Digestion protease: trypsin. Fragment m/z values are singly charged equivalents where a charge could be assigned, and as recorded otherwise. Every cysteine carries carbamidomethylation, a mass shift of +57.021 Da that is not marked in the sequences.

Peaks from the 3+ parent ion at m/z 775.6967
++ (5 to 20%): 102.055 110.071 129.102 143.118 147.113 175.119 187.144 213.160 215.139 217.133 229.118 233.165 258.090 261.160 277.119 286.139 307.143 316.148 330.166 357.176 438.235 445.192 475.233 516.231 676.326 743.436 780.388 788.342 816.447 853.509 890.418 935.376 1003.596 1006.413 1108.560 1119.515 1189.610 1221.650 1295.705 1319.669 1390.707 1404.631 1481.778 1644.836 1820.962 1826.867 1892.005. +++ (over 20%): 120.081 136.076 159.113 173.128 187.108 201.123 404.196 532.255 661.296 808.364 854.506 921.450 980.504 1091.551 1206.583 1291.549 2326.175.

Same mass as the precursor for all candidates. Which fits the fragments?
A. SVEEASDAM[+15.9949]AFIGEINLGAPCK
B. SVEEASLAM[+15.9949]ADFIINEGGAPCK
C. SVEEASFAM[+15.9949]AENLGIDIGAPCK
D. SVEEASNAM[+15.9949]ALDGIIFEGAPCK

D

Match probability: 99%
Interpreted peaks:
404.196: y3
808.364: y7
921.450: y8
1206.583: y11
532.255: y5
1091.551: y10
159.113: a2
661.296: y6
120.081: imm. F
201.123: VE-CO internal
187.108: b2
1291.549: b13
1006.413: b10
258.090: PC internal
129.102: y1-H2O
788.342: b8
147.113: y1
261.160: IF internal
233.165: IF-CO internal
475.233: y4
307.143: y2
102.055: imm. E
935.376: b9
286.139: LDG internal
445.192: b4
316.148: b3
1404.631: b14
357.176: ALDG internal
1319.669: y12
1390.707: y13
277.119: FE internal
229.118: VE internal
516.231: b5